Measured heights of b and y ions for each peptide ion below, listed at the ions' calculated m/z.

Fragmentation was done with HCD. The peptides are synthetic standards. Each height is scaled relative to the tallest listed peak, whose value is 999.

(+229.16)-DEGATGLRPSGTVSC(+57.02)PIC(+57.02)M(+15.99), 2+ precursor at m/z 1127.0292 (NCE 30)
326.084; 360 [y2] / 345.197; 320 [b1] / 474.240; 160 [b2] / 531.261; 40 [b3] /
536.221; 320 [y4] / 602.298; 80 [b4] / 696.251; 40 [y5] / 703.346; 80 [b5] /
735.891; 40 [b13^2] / 779.407; 40 [b14^2] / 859.422; 400 [b15^2] / 873.452; 80 [b7] /
907.949; 160 [b16^2] / 964.491; 639 [b17^2] / 1029.553; 120 [b8] / 1044.506; 519 [b18^2] /
1126.605; 999 [b9] / 1371.707; 40 [b12] / 1470.775; 120 [b13] / 1557.807; 80 [b14] /
1717.838; 40 [b15]

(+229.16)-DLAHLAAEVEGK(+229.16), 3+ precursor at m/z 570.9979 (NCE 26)
331.208; 10 [y4^2] / 333.692; 350 [b4^2] / 376.276; 40 [y1] / 390.234; 340 [b5^2] /
425.753; 519 [b6^2] / 433.297; 400 [y2] / 461.271; 420 [b7^2] / 523.308; 20 [y8^2] /
525.793; 999 [b8^2] / 529.318; 60 [b3] / 562.340; 629 [y3] / 575.327; 440 [b9^2] /
639.848; 330 [b10^2] / 661.408; 330 [y4] / 666.377; 120 [b4] / 668.359; 40 [b11^2] /
779.461; 30 [b5] / 790.451; 180 [y5] / 850.498; 20 [b6] / 861.488; 200 [y6] /
921.536; 10 [b7] / 932.525; 140 [y7] / 1045.609; 10 [y8] / 1050.578; 10 [b8]

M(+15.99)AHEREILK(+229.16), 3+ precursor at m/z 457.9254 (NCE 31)
219.080; 60 [b2] / 245.184; 30 [y2^2] / 301.726; 20 [y3^2] / 321.145; 30 [b5^2] /
356.139; 40 [b3] / 376.276; 539 [y1] / 385.666; 180 [b6^2] / 442.208; 80 [b7^2] /
444.297; 170 [y5^2] / 489.360; 430 [y2] / 498.750; 40 [b8^2] / 508.819; 609 [y6^2] /
577.348; 999 [y7^2] / 602.444; 50 [y3] / 612.867; 420 [y8^2] / 731.486; 30 [y4] /
770.325; 40 [b6] / 883.409; 40 [b7]

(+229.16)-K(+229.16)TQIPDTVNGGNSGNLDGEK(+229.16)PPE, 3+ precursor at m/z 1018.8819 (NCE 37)
245.113; 450 [y2] / 294.218; 30 [b1^2] / 342.166; 979 [y3] / 344.742; 70 [b2^2] /
408.771; 629 [b3^2] / 465.313; 659 [b4^2] / 571.353; 999 [b6^2] / 587.428; 190 [b1] /
621.877; 619 [b7^2] / 671.411; 230 [b8^2] / 688.476; 120 [b2] / 699.424; 390 [y4] /
728.432; 250 [b9^2] / 756.943; 150 [b10^2] / 785.454; 100 [b11^2] / 816.534; 589 [b3] /
828.466; 70 [y5] / 842.475; 140 [b12^2] / 885.488; 410 [y6] / 885.991; 40 [b13^2] /
929.618; 689 [b4] / 971.523; 80 [b15^2] / 1000.515; 240 [y7] / 1085.579; 40 [b17^2] /
1113.599; 100 [y8] / 1141.698; 220 [b6] / 1242.746; 110 [b7] / 1284.663; 60 [y10] /
1341.814; 80 [b8] / 1371.695; 60 [y11] / 1455.857; 50 [b9]

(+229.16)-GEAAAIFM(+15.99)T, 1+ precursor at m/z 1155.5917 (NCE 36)
267.101; 10 [y2] / 287.192; 40 [b1] / 416.234; 250 [b2] / 487.271; 340 [b3] /
558.308; 779 [b4] / 629.346; 999 [b5] / 742.430; 340 [b6] / 889.498; 100 [b7]

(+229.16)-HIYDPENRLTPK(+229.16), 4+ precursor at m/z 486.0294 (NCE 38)
184.118; 70 [b1^2] / 237.168; 40 [y2^2] / 240.660; 20 [b2^2] / 322.192; 20 [b3^2] /
367.229; 899 [b1] / 376.276; 80 [y1] / 379.705; 130 [b4^2] / 395.238; 40 [y8^3] /
473.328; 240 [y2] / 479.306; 210 [y6^2] / 480.313; 370 [b2] / 543.827; 110 [y7^2] /
574.376; 40 [y3] / 592.353; 999 [y8^2] / 643.377; 20 [b3] / 649.867; 90 [y9^2] /
687.460; 30 [y4] / 731.399; 50 [y10^2] / 758.403; 60 [b4]

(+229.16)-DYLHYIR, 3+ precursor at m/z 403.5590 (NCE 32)
175.119; 260 [y1] / 288.203; 220 [y2] / 294.666; 430 [y4^2] / 345.197; 519 [b1] /
351.208; 30 [y5^2] / 379.705; 100 [b4^2] / 432.740; 40 [y6^2] / 451.266; 999 [y3] /
461.237; 30 [b5^2] / 508.260; 949 [b2] / 588.325; 480 [y4] / 621.345; 699 [b3] /
701.409; 40 [y5] / 758.403; 20 [b4]

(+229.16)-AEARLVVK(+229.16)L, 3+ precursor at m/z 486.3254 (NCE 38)
132.102; 30 [y1] / 301.207; 150 [b1] / 329.198; 460 [b4^2] / 385.740; 60 [b5^2] /
430.250; 689 [b2] / 435.274; 80 [b6^2] / 478.845; 30 [y6^2] / 484.808; 70 [b7^2] /
489.360; 619 [y2] / 501.287; 140 [b3] / 514.363; 999 [y7^2] / 578.884; 90 [y8^2] /
588.428; 579 [y3] / 687.497; 270 [y4] / 800.581; 190 [y5] / 968.609; 30 [b7]

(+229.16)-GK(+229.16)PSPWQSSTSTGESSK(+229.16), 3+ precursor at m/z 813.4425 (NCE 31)
322.728; 118 [b2^2] / 376.276; 235 [y1] / 414.771; 235 [b4^2] / 463.308; 235 [y2] /
513.269; 59 [y8^2] / 550.340; 529 [y3] / 556.337; 411 [b6^2] / 620.366; 999 [b7^2] /
644.450; 235 [b2] / 663.882; 529 [b8^2] / 679.382; 176 [y4] / 707.398; 470 [b9^2] /
736.404; 823 [y5] / 757.922; 588 [b10^2] / 801.438; 940 [b11^2] / 805.897; 235 [y13^2] /
828.534; 118 [b4] / 837.452; 529 [y6] / 851.962; 353 [b12^2] / 880.473; 118 [b13^2] /
924.484; 588 [y7] / 944.994; 353 [b14^2] / 988.510; 118 [b15^2] / 1025.531; 353 [y8] /
1112.563; 294 [y9] / 1199.595; 588 [y10] / 1239.725; 59 [b7] / 1327.654; 176 [y11]

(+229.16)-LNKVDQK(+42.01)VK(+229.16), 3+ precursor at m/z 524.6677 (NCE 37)
293.200; 250 [b3^2] / 323.228; 50 [y3^2] / 376.276; 999 [y1] / 387.258; 20 [y4^2] /
400.247; 20 [b5^2] / 475.344; 889 [y2] / 549.329; 30 [b7^2] / 585.392; 260 [b3] /
645.450; 290 [y3] / 684.461; 90 [b4] / 773.508; 130 [y4] / 799.488; 150 [b5] /
888.535; 130 [y5] / 927.546; 70 [b6]

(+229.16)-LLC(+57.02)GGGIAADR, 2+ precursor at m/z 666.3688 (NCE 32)
175.119; 999 [y1] / 290.146; 40 [y2] / 343.254; 529 [b1] / 361.183; 30 [y3] /
432.220; 50 [y4] / 456.338; 310 [b2] / 545.304; 10 [y5] / 602.326; 30 [y6] /
616.369; 150 [b3] / 659.347; 60 [y7] / 673.390; 60 [b4] / 716.369; 210 [y8] /
730.412; 70 [b5] / 787.433; 350 [b6] / 876.399; 360 [y9] / 900.517; 230 [b7] /
971.555; 190 [b8] / 989.483; 529 [y10] / 1042.592; 90 [b9] / 1157.619; 480 [b10]

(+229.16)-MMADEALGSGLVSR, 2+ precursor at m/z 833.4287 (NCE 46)
175.119; 759 [y1] / 262.151; 210 [y2] / 361.211; 999 [b1] / 474.303; 60 [y4] /
492.251; 460 [b2] / 531.325; 110 [y5] / 563.288; 260 [b3] / 618.357; 70 [y6] /
675.378; 130 [y7] / 678.315; 999 [b4] / 788.462; 90 [y8] / 807.358; 919 [b5] /
859.500; 200 [y9] / 878.395; 759 [b6] / 988.542; 290 [y10] / 991.479; 90 [b7] /
1048.500; 70 [b8] / 1103.569; 50 [y11] / 1135.532; 30 [b9] / 1192.554; 50 [b10] /
1305.647; 60 [y13]